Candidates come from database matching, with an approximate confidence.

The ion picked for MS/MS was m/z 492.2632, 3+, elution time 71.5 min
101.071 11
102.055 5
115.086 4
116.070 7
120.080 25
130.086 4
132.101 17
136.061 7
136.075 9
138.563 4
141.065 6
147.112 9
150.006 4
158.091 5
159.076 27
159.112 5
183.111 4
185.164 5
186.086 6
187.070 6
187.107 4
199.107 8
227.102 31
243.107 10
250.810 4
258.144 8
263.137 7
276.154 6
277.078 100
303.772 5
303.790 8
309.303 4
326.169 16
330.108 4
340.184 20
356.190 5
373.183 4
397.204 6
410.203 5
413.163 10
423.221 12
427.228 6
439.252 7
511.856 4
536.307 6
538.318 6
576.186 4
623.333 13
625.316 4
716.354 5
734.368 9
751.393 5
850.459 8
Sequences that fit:
1. DAPEIVVQSLFEK (near certain)
Modifications: none
Chemical formula: C67H107N15O22
Precursor error: -2.5 ppm
Share of listed intensity explained: 38%
Cleavage: one end was not made by the enzyme
Ions assigned:
101.071 Imm-Q
102.055 Imm-E
120.080 Imm-F
130.086 y1-NH3
147.112 y1
159.076 a2
187.070 b2
258.144 y2-H2O
276.154 y2
340.184 internal PEI
413.163 b4
423.221 y3
439.252 internal PEIV
536.307 y4
538.318 internal PEIVV
623.333 y5
625.316 b6
734.368 y6-NH3
751.393 y6
850.459 y7

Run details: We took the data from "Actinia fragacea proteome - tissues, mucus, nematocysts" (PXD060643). organism=Actinia fragacea. Digestion of the proteins employed trypsin. Run on Q Exactive HF, fragmented with HCD.